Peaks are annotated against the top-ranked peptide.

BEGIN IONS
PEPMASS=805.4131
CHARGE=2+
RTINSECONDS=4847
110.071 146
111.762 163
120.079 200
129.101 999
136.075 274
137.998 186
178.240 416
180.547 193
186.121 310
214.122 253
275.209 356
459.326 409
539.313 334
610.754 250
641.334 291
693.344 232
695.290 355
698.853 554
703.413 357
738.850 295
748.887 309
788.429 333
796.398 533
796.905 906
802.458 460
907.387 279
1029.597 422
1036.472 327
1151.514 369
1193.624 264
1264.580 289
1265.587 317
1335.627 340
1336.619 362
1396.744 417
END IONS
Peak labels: 796.905 (precursor-NH3^2), 698.853 (y12^2), 796.398 (precursor-H2O^2), 802.458 (y7), 1029.597 (y9), 459.326 (y4), 1151.514 (b10), 1336.619 (b12 iso1), 275.209 (y2), 1335.627 (b12), 1036.472 (b9), 1265.587 (b11 iso1), 186.121 (a2), 641.334 (y11^2), 1264.580 (b11), 214.122 (b2), 110.071 (imm(H))
Best match: NVDDHNLVEDLAKK [99%]
Modifications: none; Mass error: +0.6 ppm; Matched intensity: 53%; Bonds covered: 8 of 13; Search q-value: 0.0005; Measured neutral mass: 1608.812 Da

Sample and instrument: Sample details: organism: Saccharomyces cerevisiae. Digestion of the proteins employed trypsin. For these spectra the fragmentation method was HCD.